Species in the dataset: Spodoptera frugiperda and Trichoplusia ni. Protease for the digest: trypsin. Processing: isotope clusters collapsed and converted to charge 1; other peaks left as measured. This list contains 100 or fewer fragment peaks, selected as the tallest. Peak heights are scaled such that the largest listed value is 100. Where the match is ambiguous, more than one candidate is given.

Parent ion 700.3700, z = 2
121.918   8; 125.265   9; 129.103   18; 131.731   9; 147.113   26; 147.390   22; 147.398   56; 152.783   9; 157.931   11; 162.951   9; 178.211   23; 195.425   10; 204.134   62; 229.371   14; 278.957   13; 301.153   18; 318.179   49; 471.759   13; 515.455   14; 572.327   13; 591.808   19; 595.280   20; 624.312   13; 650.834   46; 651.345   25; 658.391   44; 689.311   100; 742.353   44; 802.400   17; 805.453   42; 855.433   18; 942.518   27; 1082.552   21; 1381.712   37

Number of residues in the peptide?
Length: 12 residues.

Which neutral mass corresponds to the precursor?
(m/z − 1.00728) × 2 = 1398.725 Da.

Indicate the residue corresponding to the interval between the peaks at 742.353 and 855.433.
Observed 113.080, residue mass 113.084, matched to leucine or isoleucine (L/I).

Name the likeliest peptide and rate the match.
VTQEHFINLNGK, probability 99%

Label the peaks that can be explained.
y1 147.113 | y2 204.134 | y3 318.179 | y6 658.391 | y7 805.453 | y8 942.518 | y8(2+) 471.759 | y11(2+) 650.834 | b5 595.280 | b6 742.353 | b7 855.433 | b9 1082.552 | y1-H2O 129.103 | y3-NH3 301.153 | y10-NH3(2+) 591.808

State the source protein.
Heterogeneous nuclear ribonucleoprotein 27C isoform X1 (LOC118273972, A0A9R0EB21, Spodoptera frugiperda), residues 160 to 171 (shared; other genes: 2).

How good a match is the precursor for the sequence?
Using the theoretical m/z of 700.3701, one obtains an error of -0.1 ppm.

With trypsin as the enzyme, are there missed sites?
The peptide contains none.

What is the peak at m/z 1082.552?
The ion b9 accounts for m/z 1082.552: the first 9 residues (VTQEHFINL), charge 1+.